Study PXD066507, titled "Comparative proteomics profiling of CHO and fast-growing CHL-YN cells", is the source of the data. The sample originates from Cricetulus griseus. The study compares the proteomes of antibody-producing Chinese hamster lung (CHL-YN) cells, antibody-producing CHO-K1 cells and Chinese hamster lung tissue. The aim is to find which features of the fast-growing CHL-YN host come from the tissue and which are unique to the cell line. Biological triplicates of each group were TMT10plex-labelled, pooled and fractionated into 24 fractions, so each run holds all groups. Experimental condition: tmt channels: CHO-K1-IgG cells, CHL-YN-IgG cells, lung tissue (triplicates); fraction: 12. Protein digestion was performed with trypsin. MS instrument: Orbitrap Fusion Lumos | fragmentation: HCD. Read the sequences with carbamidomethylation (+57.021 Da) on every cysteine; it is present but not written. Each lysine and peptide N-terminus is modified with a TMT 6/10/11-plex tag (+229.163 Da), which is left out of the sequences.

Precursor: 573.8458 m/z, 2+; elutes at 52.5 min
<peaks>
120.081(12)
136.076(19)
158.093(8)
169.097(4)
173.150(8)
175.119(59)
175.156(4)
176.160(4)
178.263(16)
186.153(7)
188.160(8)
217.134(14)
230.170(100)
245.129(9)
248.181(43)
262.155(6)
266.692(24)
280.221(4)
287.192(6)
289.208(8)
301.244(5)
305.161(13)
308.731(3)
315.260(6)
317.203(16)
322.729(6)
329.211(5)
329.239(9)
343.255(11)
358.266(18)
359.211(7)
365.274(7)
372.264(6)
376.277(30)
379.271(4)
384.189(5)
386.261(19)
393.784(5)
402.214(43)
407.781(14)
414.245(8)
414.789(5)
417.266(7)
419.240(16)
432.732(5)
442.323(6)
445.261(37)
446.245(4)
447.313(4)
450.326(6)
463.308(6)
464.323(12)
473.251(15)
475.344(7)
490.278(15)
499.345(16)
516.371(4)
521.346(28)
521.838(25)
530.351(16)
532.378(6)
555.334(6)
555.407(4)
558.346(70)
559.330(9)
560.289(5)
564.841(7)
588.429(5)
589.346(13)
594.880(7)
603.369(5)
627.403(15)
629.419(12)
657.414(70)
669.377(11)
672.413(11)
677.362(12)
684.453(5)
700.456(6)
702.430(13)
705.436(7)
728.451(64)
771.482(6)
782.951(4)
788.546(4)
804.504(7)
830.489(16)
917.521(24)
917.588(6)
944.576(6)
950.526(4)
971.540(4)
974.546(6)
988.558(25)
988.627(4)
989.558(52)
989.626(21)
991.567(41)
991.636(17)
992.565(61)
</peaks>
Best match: SQLVAPFR - 99%
Modifications: only the fixed ones
Calculated monoisotopic mass: 1145.6760 Da
Intensity explained: 42%
Bond coverage: 6 of 7
Source protein: UDP-glucuronosyltransferase (LOC100755423, A0A8C2L8W6)
Neutral mass: 1145.677 Da
Assignments: 120.081 is imm F, 158.093 is y1-NH3, 175.119 is y1, 230.170 is tag ion, 289.208 is a1, 305.161 is y2-NH3, 317.203 is b1, 402.214 is y3-NH3, 417.266 is a2, 419.240 is y3, 445.261 is b2, 473.251 is y4-NH3, 490.278 is y4, 530.351 is a3, 558.346 is b3, 564.841 is parent-H2O^2, 589.346 is y5, 629.419 is a4, 657.414 is b4, 700.456 is a5, 702.430 is y6, 728.451 is b5, 830.489 is y7